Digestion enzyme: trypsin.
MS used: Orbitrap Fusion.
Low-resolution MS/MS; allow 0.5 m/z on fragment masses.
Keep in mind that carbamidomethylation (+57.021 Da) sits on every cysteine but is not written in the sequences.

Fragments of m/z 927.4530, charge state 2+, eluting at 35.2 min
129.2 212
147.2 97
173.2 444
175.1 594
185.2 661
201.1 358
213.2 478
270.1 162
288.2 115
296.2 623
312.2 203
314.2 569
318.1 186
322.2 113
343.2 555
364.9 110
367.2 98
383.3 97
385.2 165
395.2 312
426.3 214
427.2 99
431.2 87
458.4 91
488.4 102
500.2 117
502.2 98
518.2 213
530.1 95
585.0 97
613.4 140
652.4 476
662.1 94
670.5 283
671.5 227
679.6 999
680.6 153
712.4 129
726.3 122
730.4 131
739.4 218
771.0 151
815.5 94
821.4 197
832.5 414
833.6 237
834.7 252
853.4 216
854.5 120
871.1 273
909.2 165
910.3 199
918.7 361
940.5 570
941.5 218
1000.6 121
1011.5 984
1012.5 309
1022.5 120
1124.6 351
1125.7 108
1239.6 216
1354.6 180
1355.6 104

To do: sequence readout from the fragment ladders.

A neutral mass of 1852.891 Da follows from the precursor at m/z 927.4530 with charge 2+.

Take water plus a proton (19.018) as the start and read the y series from the C-terminus:
y1 175.1: +156.1 = R
y2 312.2: +137.1 = H
y3 426.3: +114.1 = N
y5 652.4: +226.1 = tentatively E + P, or L/I + L/I, order unknown
y6 739.4: +87.0 = S
y7 853.4: +114.0 = N
y8 940.5: +87.1 = S
y9 1011.5: +71.0 = A
y10 1124.6: +113.1 = L/I
y11 1239.6: +115.0 = D
y12 1354.6: +115.0 = D
Gap between the last y ion and the whole peptide (MH+): 499.3 = residues left unassigned

b ions in order from the N-terminus, measured from a proton (1.007):
b2 213.2: +212.2 = tentatively D + P, or L/I + V, order unknown
b3 314.2: +101.0 = T
b ion 730.4: +416.2 = residues left unassigned

b 314.2 plus y 1354.6 differs from the neutral mass plus two protons by 186.1 = tentatively W, or A + D, or E + G, or S + V, order unknown

These steps get as far as [212.2 Da]T[186.1 Da]DDLASNS[226.1 Da]NHR, leaving the gaps open. I and L are not distinguished.

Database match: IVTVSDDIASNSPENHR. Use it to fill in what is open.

212.2 = IV (calculated 212.152)
186.1 = VS (calculated 186.100)
226.1 = PE (calculated 226.095)
The peptide's calculated mass is 1852.892 Da.

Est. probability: 0.99
Annotated peaks:
* 175.1 = y1
* 185.2 = a2
* 213.2 = b2
* 296.2 = b3-H2O
* 312.2 = y2
* 314.2 = b3
* 395.2 = b4-H2O
* 426.3 = y3
* 652.4 = y5
* 712.4 = b7-H2O or y13-H2O++
* 730.4 = b7
* 739.4 = y6
* 771.0 = y14++
* 815.5 = a8
* 821.4 = y15++
* 853.4 = y7
* 854.5 = y7 iso1
* 871.1 = y16++
* 918.7 = precursor-H2O++
* 940.5 = y8
* 941.5 = y8 iso1
* 1011.5 = y9
* 1012.5 = y9 iso1
* 1124.6 = y10
* 1125.7 = y10 iso1
* 1239.6 = y11
* 1354.6 = y12
* 1355.6 = y12 iso1